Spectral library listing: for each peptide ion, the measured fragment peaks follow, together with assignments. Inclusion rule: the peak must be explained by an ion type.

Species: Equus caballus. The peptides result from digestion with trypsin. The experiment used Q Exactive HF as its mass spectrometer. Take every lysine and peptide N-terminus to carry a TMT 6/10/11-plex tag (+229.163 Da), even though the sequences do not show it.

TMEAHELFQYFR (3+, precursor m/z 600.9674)
110.072 <100> (imm H)
112.087 <2> (imm R-NH3)
120.081 <20> (imm F)
136.076 <4> (imm Y)
158.092 <4> (y(1)-NH3)
175.119 <15> (y(1))
181.108 <2> (internal-AH-CO)
209.103 <3> (internal-AH)
230.170 <21> (whole tag)
239.114 <2> (internal-HE-CO)
267.109 <3> (internal-HE)
276.134 <6> (internal-FQ)
305.161 <5> (y(2)-NH3)
322.187 <3> (y(2))
331.218 <4> (b(1))
389.218 <3> (internal-LFQ)
400.202 <14> (b(5) 2+)
439.197 <2> (internal-FQY)
462.258 <7> (b(2))
464.723 <13> (b(6) 2+)
468.224 <3> (y(3)-NH3)
485.250 <4> (y(3))
521.265 <4> (b(7) 2+)
563.306 <6> (a(3))
591.301 <34> (b(3))
596.282 <3> (y(4)-NH3)
613.309 <5> (y(4))
634.343 <7> (a(4))
662.338 <45> (b(4))
760.378 <15> (y(5))
873.462 <15> (y(6))
984.494 <2> (y(7)-H2O)
1002.505 <12> (y(7))
1139.562 <2> (y(8))
Certainty: 0.99